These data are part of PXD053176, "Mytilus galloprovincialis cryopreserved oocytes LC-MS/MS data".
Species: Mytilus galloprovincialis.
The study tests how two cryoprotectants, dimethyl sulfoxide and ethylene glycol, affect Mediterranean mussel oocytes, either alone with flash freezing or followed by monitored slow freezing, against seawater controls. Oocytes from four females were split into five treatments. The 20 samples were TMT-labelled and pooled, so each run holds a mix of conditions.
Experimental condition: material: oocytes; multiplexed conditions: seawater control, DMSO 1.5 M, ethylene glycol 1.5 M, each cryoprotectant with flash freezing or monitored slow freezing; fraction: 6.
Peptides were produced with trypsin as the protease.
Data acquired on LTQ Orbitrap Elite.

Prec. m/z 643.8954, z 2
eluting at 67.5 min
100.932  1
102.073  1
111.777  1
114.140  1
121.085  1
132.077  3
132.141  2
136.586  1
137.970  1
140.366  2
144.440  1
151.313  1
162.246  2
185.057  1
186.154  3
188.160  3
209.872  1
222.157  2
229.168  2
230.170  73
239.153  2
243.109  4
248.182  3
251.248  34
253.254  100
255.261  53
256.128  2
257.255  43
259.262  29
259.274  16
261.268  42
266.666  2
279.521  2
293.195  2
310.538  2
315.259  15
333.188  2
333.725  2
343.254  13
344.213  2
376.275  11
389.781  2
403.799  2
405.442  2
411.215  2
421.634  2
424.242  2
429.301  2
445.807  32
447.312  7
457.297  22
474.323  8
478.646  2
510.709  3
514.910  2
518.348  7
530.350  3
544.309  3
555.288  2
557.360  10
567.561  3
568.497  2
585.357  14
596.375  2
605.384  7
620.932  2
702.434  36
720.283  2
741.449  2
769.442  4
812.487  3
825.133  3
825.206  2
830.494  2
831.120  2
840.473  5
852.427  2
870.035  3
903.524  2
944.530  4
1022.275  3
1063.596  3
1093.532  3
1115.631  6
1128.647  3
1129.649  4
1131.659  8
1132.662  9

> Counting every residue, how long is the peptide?
It has 8 residues.

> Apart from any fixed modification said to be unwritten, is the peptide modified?
Yes, list a TMT 6/10/11-plex tag on the N-terminus and a TMT 6/10/11-plex tag on K8.

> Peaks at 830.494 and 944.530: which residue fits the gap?
That is a gap of 114.036, so it matches asparagine (N) (residue mass 114.043).

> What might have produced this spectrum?
(tmt)-INQPSAAK(tmt)
Estimated probability: 99%

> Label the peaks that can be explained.
cleaved tag at 230.170, internal-PSA at 256.128, a1 at 315.259, b1 at 343.254, y1 at 376.275, a2 at 429.301, y2 at 447.312, b2 at 457.297, y3 at 518.348, a3 at 557.360, b3 at 585.357, y4 at 605.384, y5 at 702.434, a5 at 741.449, b5 at 769.442, y6-H2O at 812.487, y6 at 830.494, b6 at 840.473, y7 at 944.530

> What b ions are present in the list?
b1, b2, b3, b5 and b6.

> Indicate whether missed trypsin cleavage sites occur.
There are none.